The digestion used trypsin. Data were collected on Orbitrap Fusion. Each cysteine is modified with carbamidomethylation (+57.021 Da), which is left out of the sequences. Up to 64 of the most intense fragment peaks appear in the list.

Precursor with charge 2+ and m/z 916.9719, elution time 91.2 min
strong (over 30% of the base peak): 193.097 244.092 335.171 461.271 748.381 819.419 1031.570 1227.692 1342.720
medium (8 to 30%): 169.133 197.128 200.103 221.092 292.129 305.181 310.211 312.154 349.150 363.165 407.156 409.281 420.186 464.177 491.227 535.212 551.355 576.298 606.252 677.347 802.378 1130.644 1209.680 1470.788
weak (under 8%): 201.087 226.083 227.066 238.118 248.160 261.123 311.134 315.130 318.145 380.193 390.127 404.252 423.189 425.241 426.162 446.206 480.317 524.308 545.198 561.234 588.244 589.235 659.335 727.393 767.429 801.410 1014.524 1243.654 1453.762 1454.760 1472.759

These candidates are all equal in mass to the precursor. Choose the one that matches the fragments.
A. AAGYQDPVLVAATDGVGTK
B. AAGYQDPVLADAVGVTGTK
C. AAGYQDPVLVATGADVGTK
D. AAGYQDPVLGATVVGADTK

Which one? A, AAGYQDPVLVAATDGVGTK. Count of matched b and y ions: 19 for A, 12 for B, 17 for C and 12 for D.

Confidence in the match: secure
Explained peaks: {"169.133": "internal PV-CO", "193.097": "internal GY-CO", "197.128": "internal PV", "200.103": "b3", "221.092": "internal GY", "244.092": "internal QD", "248.160": "y2", "292.129": "internal YQ", "305.181": "y3", "310.211": "internal PVL", "312.154": "internal DPV", "335.171": "a4", "349.150": "internal GYQ", "363.165": "b4", "404.252": "y4", "407.156": "internal YQD", "409.281": "internal PVLV", "420.186": "internal AGYQ", "425.241": "internal DPVL", "461.271": "y5", "464.177": "internal GYQD", "480.317": "internal PVLVA", "491.227": "b5", "551.355": "internal PVLVAA", "576.298": "y6", "588.244": "b6-H2O", "606.252": "b6", "659.335": "y7-H2O", "677.347": "y7", "748.381": "y8", "801.410": "y9-H2O", "802.378": "b8", "819.419": "y9", "1014.524": "b10", "1031.570": "y11", "1130.644": "y12", "1209.680": "y13-H2O", "1227.692": "y13", "1342.720": "y14", "1453.762": "y15-NH3", "1454.760": "y15-NH3+i", "1470.788": "y15"}